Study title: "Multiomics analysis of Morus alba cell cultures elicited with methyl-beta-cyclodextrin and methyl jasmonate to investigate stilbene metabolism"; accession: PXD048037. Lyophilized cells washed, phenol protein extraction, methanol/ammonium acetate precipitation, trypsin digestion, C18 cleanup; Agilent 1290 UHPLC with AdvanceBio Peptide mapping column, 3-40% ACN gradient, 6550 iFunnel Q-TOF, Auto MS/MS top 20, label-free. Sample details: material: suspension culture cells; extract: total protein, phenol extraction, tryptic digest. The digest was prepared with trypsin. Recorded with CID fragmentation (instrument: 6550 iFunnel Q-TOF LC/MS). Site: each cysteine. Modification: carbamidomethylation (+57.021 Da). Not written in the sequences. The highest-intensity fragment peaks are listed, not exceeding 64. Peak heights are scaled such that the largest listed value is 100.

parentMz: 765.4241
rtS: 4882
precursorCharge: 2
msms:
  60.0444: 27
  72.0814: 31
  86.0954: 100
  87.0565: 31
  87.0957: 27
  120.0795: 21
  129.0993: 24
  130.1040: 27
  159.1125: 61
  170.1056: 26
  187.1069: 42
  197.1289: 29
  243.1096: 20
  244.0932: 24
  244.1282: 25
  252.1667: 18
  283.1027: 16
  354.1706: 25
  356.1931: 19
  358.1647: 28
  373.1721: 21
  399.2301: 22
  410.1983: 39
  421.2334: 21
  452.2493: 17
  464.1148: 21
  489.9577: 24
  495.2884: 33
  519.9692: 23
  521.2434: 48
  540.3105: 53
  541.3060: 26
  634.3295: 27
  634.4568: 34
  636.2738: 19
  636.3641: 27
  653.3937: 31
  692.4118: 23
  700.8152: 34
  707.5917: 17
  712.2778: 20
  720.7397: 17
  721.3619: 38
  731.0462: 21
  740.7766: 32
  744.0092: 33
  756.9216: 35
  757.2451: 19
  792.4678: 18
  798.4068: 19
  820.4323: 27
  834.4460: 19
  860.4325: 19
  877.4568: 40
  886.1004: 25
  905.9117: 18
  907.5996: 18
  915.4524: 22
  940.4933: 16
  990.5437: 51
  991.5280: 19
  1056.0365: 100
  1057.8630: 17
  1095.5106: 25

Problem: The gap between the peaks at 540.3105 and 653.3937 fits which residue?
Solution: The match is leucine or isoleucine (L/I): gap 113.0832, residue mass 113.0841.

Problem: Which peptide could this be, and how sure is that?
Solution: LGANAILGVSLSVCR
Probability correct: 99%
Other candidates: -

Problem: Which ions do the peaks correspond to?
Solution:
mz,ion
60.0444,immonium S
72.0814,immonium V
86.0954,immonium L/I
243.1096,int(GAN)
244.1282,int(GVS)
356.1931,b4
410.1983,b5-17
521.2434,y4
540.3105,b6
634.3295,y5
636.3641,b7-17
653.3937,b7
692.4118,b8-18
721.3619,y6
756.9216,precursor-17(2+)
792.4678,b9-17
820.4323,y7
860.4325,y8-17
877.4568,y8
990.5437,y9

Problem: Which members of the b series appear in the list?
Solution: b4, b6 and b7.